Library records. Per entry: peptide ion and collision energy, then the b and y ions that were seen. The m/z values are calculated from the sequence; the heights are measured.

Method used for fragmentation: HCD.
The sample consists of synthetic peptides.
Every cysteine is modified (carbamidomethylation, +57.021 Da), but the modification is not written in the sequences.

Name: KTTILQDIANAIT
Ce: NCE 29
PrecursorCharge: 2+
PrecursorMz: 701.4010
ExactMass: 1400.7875
mass: [120.0655, 230.1499, 233.1496, 304.1867, 331.1976, 400.7292, 418.2296, 444.2816, 457.2713, 489.2667, 492.7899, 549.8113, 557.3657, 585.3299, 641.8719, 685.4243, 800.4512, 913.5353, 984.5724, 1098.6154, 1169.6525, 1282.7366]
intensity: [4, 2, 17, 1, 2, 3, 1, 10, 4, 1, 6, 30, 9, 100, 2, 7, 11, 13, 18, 13, 64, 1]
label: ["y1", "b2", "y2", "y3", "b3", "b7(2+)", "y4", "b4", "b8(2+)", "y5", "b9(2+)", "b10(2+)", "b5", "b11(2+)", "b12(2+)", "b6", "b7", "b8", "b9", "b10", "b11", "b12"]

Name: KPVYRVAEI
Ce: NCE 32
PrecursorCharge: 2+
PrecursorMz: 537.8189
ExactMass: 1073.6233
mass: [132.1019, 226.1550, 261.1445, 322.6976, 325.2234, 332.1816, 372.2318, 407.7503, 472.2716, 473.7715, 488.2867, 587.3511, 644.3879, 743.4563, 750.4145, 814.4934, 849.4828, 943.5359, 946.5356]
intensity: [4, 4, 1, 1, 2, 1, 1, 1, 5, 19, 1, 3, 1, 1, 20, 1, 25, 2, 100]
label: ["y1", "b2", "y2", "b5(2+)", "b3", "y3", "b6(2+)", "b7(2+)", "b8(2+)", "y8(2+)", "b4", "y5", "b5", "b6", "y6", "b7", "y7", "b8", "y8"]

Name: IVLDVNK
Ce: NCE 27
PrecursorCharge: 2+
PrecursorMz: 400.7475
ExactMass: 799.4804
mass: [213.1598, 261.1557, 294.6712, 326.2438, 344.2054, 360.2242, 441.2708, 475.2511, 540.3392, 588.3351, 687.4036]
intensity: [34, 24, 1, 1, 1, 21, 1, 16, 1, 100, 26]
label: ["b2", "y2", "y5(2+)", "b3", "y6(2+)", "y3", "b4", "y4", "b5", "y5", "y6"]

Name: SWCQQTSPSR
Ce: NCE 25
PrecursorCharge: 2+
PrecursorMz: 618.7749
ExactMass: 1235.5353
mass: [175.1190, 262.1510, 274.1186, 359.2037, 434.1493, 446.2358, 482.2193, 547.2834, 562.2078, 575.2589, 675.3420, 690.2664, 791.3141, 803.4006, 878.3461, 963.4313]
intensity: [3, 2, 58, 37, 27, 35, 85, 43, 3, 14, 51, 9, 3, 59, 2, 100]
label: ["y1", "y2", "b2", "y3", "b3", "y4", "y8(2+)", "y5", "b4", "y9(2+)", "y6", "b5", "b6", "y7", "b7", "y8"]

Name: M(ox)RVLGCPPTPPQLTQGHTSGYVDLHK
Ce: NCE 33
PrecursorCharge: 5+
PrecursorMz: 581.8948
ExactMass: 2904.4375
mass: [147.1128, 284.1717, 287.1625, 367.1778, 397.2558, 403.2122, 416.2216, 510.2614, 512.2827, 514.7545, 516.2963, 573.3177, 578.7909, 594.3041, 607.3016, 611.3511, 626.6550, 663.3329, 671.3309, 692.3436, 711.3507, 721.8548, 725.0394, 732.3785, 733.3484, 778.3829, 778.3968, 831.4359, 890.9525, 918.4680, 939.4789, 1019.5156]
intensity: [38, 25, 7, 20, 20, 14, 19, 15, 24, 13, 25, 62, 9, 16, 10, 9, 56, 18, 18, 9, 11, 32, 13, 16, 100, 23, 23, 11, 17, 21, 24, 17]
label: ["y1", "y2", "b5(2+)", "b6(2+)", "y3", "b3", "y7(2+)", "y9(2+)", "y4", "b9(2+)", "b4", "b5", "y10(2+)", "y16(3+)", "y11(2+)", "y5", "y17(3+)", "b18(3+)", "y12(2+)", "b19(3+)", "b20(3+)", "y13(2+)", "y20(3+)", "b13(2+)", "b6", "y21(3+)", "y14(2+)", "y7", "y16(2+)", "y8", "y17(2+)", "y9"]

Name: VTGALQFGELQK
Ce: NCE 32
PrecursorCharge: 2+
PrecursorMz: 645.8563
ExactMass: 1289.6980
mass: [147.1128, 201.1234, 258.1448, 275.1714, 329.1819, 388.2554, 425.2269, 442.2660, 481.7689, 517.2875, 517.2980, 545.7982, 570.3246, 574.3195, 596.3220, 717.3930, 721.3879, 849.4465, 903.4570, 962.5306, 1016.5411, 1033.5676, 1090.5891, 1144.5997, 1191.6368]
intensity: [14, 44, 31, 17, 30, 25, 3, 11, 4, 12, 12, 1, 5, 55, 7, 2, 100, 61, 2, 57, 2, 17, 90, 1, 21]
label: ["y1", "b2", "b3", "y2", "b4", "y3", "y7(2+)", "b5", "y8(2+)", "y9(2+)", "y4", "y10(2+)", "b6", "y5", "y11(2+)", "b7", "y6", "y7", "b9", "y8", "b10", "y9", "y10", "b11", "y11"]

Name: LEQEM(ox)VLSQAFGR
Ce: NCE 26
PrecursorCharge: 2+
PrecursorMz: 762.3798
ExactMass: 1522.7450
mass: [175.1190, 232.1404, 243.1339, 333.1719, 371.1925, 379.2088, 450.2459, 500.2351, 578.3045, 641.3165, 647.2705, 665.3365, 746.3389, 778.4206, 859.4230, 877.4890, 1145.5507, 1153.5670, 1281.6256]
intensity: [24, 48, 50, 30, 25, 23, 24, 16, 27, 38, 16, 100, 32, 94, 20, 39, 9, 41, 14]
label: ["y1", "y2", "b2", "y6(2+)", "b3", "y3", "y4", "b4", "y5", "y11(2+)", "b5", "y6", "b6", "y7", "b7", "y8", "b10", "y10", "y11"]

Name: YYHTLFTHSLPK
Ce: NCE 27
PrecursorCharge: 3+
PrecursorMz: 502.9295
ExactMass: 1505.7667
mass: [147.1128, 244.1656, 291.1739, 327.1339, 339.6659, 341.6978, 357.2496, 413.2001, 415.2320, 444.2816, 463.7240, 464.1928, 471.7740, 522.2979, 532.2534, 565.2405, 575.7695, 581.3406, 590.8273, 632.3115, 672.3589, 678.3246, 680.8379, 682.3882, 825.3930, 829.4567, 926.4407, 942.5407, 1043.5884, 1150.5316, 1263.6157]
intensity: [10, 34, 14, 16, 1, 6, 4, 1, 8, 18, 1, 21, 6, 30, 7, 5, 17, 14, 100, 14, 17, 4, 4, 10, 5, 9, 4, 6, 5, 1, 2]
label: ["y1", "y2", "y5(2+)", "b2", "b5(2+)", "y6(2+)", "y3", "b6(2+)", "y7(2+)", "y4", "b7(2+)", "b3", "y8(2+)", "y9(2+)", "b8(2+)", "b4", "b9(2+)", "y5", "y10(2+)", "b10(2+)", "y11(2+)", "b5", "b11(2+)", "y6", "b6", "y7", "b7", "y8", "y9", "b9", "b10"]

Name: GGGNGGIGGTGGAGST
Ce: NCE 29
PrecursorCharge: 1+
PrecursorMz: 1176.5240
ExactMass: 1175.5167
mass: [172.0717, 207.0975, 264.1190, 286.1146, 335.1561, 343.1360, 392.1776, 400.1575, 449.1991, 513.2416, 550.2467, 570.2631, 607.2682, 627.2845, 664.2897, 728.3322, 777.3737, 785.3536, 834.3952, 842.3751, 891.4166, 913.4122, 970.4337, 1005.4596, 1057.4657, 1062.4811]
intensity: [1, 1, 1, 4, 4, 4, 6, 6, 16, 9, 17, 6, 26, 7, 100, 14, 18, 7, 18, 8, 22, 20, 9, 4, 15, 9]
label: ["b3", "y2", "y3", "b4", "y4", "b5", "y5", "b6", "y6", "b7", "y7", "b8", "y8", "b9", "y9", "b10", "y10", "b11", "y11", "b12", "y12", "b13", "b14", "y13", "b15", "y14"]

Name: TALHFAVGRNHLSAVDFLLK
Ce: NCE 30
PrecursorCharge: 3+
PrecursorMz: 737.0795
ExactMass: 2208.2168
mass: [147.1128, 173.0921, 187.1441, 260.1969, 423.2350, 520.3494, 570.3035, 602.8203, 641.3406, 659.3624, 784.9490, 845.4446, 894.0018, 918.9788, 962.5312, 975.5209, 1019.0732]
intensity: [83, 20, 22, 36, 47, 23, 38, 23, 22, 27, 23, 82, 100, 80, 38, 31, 23]
label: ["y1", "b2", "y3(2+)", "y2", "b4", "y4", "b5", "b11(2+)", "b6", "b12(2+)", "y14(2+)", "b16(2+)", "y16(2+)", "b17(2+)", "y17(2+)", "b18(2+)", "y18(2+)"]

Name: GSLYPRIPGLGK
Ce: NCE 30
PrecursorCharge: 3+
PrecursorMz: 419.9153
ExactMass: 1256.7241
mass: [145.0608, 147.1128, 159.1128, 204.1343, 236.1499, 258.1448, 317.2183, 370.7425, 374.2398, 419.2689, 471.2926, 500.8005, 557.3426, 584.3766, 600.8586, 674.3621, 740.4777, 837.5305, 1000.5938]
intensity: [9, 13, 3, 25, 2, 3, 3, 2, 3, 100, 12, 58, 16, 2, 1, 1, 3, 24, 1]
label: ["b2", "y1", "y3(2+)", "y2", "y5(2+)", "b3", "y3", "y7(2+)", "y4", "y8(2+)", "y5", "y9(2+)", "y10(2+)", "y6", "y11(2+)", "b6", "y7", "y8", "y9"]

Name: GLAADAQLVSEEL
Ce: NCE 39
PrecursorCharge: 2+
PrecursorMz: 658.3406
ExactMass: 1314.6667
mass: [132.1019, 171.1128, 242.1499, 261.1445, 313.1870, 428.2140, 499.2511, 627.3097, 740.3937]
intensity: [100, 75, 83, 11, 41, 29, 20, 17, 14]
label: ["y1", "b2", "b3", "y2", "b4", "b5", "b6", "b7", "b8"]

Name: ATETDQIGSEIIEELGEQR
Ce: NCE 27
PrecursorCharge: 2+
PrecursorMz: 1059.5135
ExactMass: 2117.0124
mass: [173.0921, 175.1190, 303.1775, 432.2201, 489.2416, 518.2093, 602.3256, 646.2679, 731.3682, 759.3519, 860.4108, 973.4711, 973.4949, 1086.5790, 1215.6216, 1258.6161, 1302.6536, 1359.6750, 1472.7592]
intensity: [4, 11, 11, 5, 28, 11, 15, 17, 22, 20, 33, 30, 30, 23, 14, 7, 16, 100, 23]
label: ["b2", "y1", "y2", "y3", "y4", "b5", "y5", "b6", "y6", "b7", "y7", "y17(2+)", "y8", "y9", "y10", "b12", "y11", "y12", "y13"]

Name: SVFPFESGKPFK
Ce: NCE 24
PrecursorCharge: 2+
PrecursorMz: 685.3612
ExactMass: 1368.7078
mass: [147.1128, 187.1077, 334.1761, 391.2340, 431.2289, 518.7767, 592.3110, 641.8452, 663.3824, 707.3399, 792.4250, 939.4935, 979.4883, 1036.5463, 1183.6146, 1223.6095]
intensity: [4, 20, 17, 8, 4, 81, 100, 2, 7, 2, 5, 6, 3, 71, 13, 3]
label: ["y1", "b2", "b3", "y3", "b4", "y9(2+)", "y10(2+)", "y11(2+)", "y6", "b6", "y7", "y8", "b9", "y9", "y10", "b11"]